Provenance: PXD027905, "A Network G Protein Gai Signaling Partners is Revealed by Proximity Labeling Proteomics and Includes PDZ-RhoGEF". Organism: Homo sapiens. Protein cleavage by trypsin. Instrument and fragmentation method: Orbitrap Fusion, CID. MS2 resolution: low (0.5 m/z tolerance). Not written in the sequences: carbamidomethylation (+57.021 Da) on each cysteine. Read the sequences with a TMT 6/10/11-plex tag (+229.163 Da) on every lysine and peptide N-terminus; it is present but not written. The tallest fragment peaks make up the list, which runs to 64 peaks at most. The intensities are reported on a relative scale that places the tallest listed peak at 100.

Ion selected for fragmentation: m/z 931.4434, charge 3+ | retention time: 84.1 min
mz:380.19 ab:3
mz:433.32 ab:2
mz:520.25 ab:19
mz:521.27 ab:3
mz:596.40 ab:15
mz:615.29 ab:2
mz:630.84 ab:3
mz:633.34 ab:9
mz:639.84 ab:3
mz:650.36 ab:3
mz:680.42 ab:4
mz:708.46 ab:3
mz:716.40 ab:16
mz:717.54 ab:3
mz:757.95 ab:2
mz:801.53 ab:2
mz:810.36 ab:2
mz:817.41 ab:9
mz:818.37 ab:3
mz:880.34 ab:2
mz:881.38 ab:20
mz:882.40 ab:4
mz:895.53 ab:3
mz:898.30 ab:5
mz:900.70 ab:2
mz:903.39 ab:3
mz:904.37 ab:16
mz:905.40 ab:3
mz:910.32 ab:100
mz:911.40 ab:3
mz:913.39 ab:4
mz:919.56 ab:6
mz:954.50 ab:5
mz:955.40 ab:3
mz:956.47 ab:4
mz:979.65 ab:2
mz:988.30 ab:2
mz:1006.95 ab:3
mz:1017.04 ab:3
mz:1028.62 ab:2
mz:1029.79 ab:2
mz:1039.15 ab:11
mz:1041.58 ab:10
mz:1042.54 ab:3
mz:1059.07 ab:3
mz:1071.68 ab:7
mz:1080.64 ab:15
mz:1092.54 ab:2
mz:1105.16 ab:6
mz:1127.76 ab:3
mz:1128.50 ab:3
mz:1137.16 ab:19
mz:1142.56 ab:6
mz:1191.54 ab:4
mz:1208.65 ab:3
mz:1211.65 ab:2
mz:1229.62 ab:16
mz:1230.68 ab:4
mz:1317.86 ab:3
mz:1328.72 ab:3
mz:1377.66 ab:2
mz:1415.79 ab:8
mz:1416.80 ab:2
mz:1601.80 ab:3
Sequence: M[+15.9949]SGECAPNVSVSVSTSHTT[-18.0106]ISGGGSR
ID confidence: 0.60
Not ruled out: M[+15.9949]SGECAPNVSVSVSTSHT[-18.0106]TISGGGSR, 0.15; M[+15.9949]SGECAPNVSVSVSTS[-18.0106]HTTISGGGSR, 0.05; M[+15.9949]SGECAPNVSVSVST[-18.0106]SHTTISGGGSR, 0.05
Neutral mass: 2791.308 Da
Ions assigned under the best match: 433.32 (y5); 520.25 (y6); 596.40 (b9^2); 633.34 (y7); 650.36 (b4); 708.46 (y15^2); 716.40 (y8); 717.54 (y8 13C); 801.53 (y17^2); 810.36 (b5); 817.41 (y9); 818.37 (y9 13C); 881.38 (b6); 882.40 (b6 13C); 954.50 (y10); 955.40 (y10 13C); 956.47 (y20^2); 1039.15 (b18^2); 1041.58 (y11); 1042.54 (y11 13C); 1080.64 (b19^2); 1092.54 (b8); 1137.16 (b20^2); 1142.56 (y12); 1191.54 (b9); 1208.65 (y25^2); 1229.62 (y13); 1230.68 (y13 13C); 1328.72 (y14); 1377.66 (b11); 1415.79 (y15); 1416.80 (y15 13C); 1601.80 (y17)